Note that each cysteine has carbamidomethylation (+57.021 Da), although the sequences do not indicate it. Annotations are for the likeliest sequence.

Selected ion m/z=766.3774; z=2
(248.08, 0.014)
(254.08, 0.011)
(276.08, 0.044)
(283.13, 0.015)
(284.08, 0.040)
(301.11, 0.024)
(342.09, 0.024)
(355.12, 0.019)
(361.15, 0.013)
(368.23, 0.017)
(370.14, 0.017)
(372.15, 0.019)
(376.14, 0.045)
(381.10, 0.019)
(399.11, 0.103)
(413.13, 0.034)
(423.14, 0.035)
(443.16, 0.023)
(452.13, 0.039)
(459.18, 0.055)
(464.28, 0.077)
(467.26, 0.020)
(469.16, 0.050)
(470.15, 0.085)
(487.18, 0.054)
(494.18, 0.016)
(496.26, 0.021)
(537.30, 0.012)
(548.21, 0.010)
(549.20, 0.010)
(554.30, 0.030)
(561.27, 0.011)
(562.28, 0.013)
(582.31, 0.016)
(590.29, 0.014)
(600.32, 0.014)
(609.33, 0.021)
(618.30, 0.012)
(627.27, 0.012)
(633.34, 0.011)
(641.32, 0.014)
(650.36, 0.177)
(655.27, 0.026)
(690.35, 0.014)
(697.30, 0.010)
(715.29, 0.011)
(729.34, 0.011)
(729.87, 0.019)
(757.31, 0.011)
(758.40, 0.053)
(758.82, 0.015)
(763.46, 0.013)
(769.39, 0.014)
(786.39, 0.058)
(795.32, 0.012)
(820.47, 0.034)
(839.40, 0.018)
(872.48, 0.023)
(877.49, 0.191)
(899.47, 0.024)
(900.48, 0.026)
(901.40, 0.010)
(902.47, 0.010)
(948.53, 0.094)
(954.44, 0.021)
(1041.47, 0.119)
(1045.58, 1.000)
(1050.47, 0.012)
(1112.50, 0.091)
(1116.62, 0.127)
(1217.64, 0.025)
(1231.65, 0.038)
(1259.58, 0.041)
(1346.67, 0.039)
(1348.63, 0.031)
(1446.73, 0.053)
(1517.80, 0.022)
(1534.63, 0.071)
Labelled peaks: y4 at 464.28, y5 at 650.36, y6 at 763.46, y7 at 820.47, y8 at 877.49, y9 at 948.53, y10 at 1045.58, y11 at 1116.62, y12 at 1231.65, y13 at 1346.67, b3 at 301.11, b5 at 487.18, b7 at 655.27, y5-NH3 at 633.34, b3-NH3 at 284.08, b4-NH3 at 399.11, b5-H2O at 469.16, b5-NH3 at 470.15, b11-H2O at 1050.47, a5 at 459.18, a7 at 627.27
Candidate: GQDDAPAGGIWGFIK (prob. 0.99)
Theoretical neutral mass: 1530.7467 Da
Explained intensity: 61%
Cleavages seen: 10 of 14
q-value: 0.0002
Species: Mus musculus
Residues whose order the peaks leave open: G1-Q2, G12-K15

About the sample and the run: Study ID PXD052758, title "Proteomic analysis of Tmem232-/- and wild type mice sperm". In terms of species, the sample is from Mus musculus. Recorded for this sample: material: sperm from caudal epididymis; time: 8 weeks old; multiplexed genotypes: Tmem232 knockout and wild type. The proteins had been digested by trypsin. The experiment used timsTOF Pro as its mass spectrometer. Where isotope peaks gave a fragment's charge, it was converted to its singly charged m/z.